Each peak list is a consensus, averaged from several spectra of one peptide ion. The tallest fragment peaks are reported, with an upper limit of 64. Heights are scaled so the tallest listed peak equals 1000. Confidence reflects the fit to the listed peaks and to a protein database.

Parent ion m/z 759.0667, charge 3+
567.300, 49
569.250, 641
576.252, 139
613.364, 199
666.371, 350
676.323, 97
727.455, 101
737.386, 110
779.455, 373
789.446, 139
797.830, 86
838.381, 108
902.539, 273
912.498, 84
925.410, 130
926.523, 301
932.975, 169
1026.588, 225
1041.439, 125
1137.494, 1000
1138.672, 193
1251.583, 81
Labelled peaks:
mz,ion
576.252,y5+
838.381,y7+ +YV
925.410,y8+ +S
1137.494,y10+ +PD
569.250,y10++
567.300,b6+
666.371,b7+ +V
779.455,b8+ +L
926.523,b9+ +F
1138.672,b11+ +VL
613.364,internal PGVLFV
Best hit: LEGLPGVLFVLPDSYVDAENK
Assignment confidence: 90%
Formula: C105H163N23O33

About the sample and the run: Organism: Zea mays. Fragmentation used: CID.